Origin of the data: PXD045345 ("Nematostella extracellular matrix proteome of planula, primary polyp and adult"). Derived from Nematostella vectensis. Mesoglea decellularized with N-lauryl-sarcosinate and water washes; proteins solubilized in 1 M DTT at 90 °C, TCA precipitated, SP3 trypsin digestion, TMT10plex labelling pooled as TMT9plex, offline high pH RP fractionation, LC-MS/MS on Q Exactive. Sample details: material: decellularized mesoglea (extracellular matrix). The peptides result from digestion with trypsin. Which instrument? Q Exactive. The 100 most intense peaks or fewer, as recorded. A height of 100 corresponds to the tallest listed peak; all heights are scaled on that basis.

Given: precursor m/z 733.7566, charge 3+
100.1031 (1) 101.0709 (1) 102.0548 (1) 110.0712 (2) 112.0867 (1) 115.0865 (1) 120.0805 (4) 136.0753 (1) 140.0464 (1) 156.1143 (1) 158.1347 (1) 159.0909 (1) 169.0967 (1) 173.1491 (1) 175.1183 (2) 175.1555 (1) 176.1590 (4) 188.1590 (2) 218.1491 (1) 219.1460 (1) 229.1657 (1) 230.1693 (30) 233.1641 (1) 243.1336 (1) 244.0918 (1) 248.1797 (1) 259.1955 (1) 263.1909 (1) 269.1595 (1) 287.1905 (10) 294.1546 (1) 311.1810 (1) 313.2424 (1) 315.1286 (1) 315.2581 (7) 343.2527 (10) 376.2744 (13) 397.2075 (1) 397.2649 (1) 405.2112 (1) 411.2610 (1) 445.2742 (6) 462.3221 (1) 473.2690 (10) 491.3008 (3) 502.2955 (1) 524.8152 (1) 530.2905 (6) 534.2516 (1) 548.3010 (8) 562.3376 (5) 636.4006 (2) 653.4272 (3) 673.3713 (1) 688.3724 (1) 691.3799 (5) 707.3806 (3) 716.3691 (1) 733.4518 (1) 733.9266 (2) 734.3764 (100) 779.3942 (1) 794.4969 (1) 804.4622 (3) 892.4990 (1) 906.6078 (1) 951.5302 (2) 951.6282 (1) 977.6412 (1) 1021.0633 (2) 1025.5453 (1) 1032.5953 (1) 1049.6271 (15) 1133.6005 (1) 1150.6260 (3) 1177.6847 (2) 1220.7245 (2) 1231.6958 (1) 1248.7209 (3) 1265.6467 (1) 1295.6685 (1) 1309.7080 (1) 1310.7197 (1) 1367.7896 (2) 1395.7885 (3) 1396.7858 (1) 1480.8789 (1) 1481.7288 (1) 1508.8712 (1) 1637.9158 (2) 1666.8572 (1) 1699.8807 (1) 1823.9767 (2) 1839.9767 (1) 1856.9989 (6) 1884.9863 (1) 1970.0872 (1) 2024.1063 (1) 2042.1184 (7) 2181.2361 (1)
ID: [TMT6plex]-IPGRPAIDQAFLEADK[TMT6plex] [0.99]
Precursor error: +0.7 ppm | Intensity explained: 41% | Backbone bonds with an ion: 12 of 15 | Source protein: VWFA domain-containing protein (NEMVEDRAFT_v1g207953, A7S7E3) | Location: 564-579 | Measured neutral mass: 2198.248 Da | Order not shown by the fragments: P2-R4, P5-A6
Fragment assignments: 101.07 is immonium Q, 102.05 is immonium E, 112.09 is immonium R-NH3, 120.08 is immonium F, 169.10 is int PA, 230.17 is whole tag, 243.13 is int LE, 244.09 is int DQ, 311.18 is int PGR, 315.13 is int DQA, 315.26 is a(1), 343.25 is b(1), 376.27 is y(1), 397.21 is int PAID, 411.26 is b(6)++, 491.30 is y(2), 562.34 is y(3), 636.40 is b(4)-NH3, 653.43 is b(4), 673.37 is y(4)-H2O, 691.38 is y(4), 804.46 is y(5), 951.53 is y(6), 1032.60 is b(8)-NH3, 1049.63 is b(8), 1133.60 is y(8)-NH3, 1150.63 is y(8), 1177.68 is b(9), 1220.72 is a(10), 1231.70 is b(10)-NH3, 1248.72 is b(10), 1265.65 is y(9), 1367.79 is a(11), 1395.79 is b(11), 1396.79 is b(11) isotope, 1480.88 is a(12), 1508.87 is b(12), 1637.92 is b(13), 1823.98 is b(15), 1839.98 is y(15)-NH3, 1857.00 is y(15)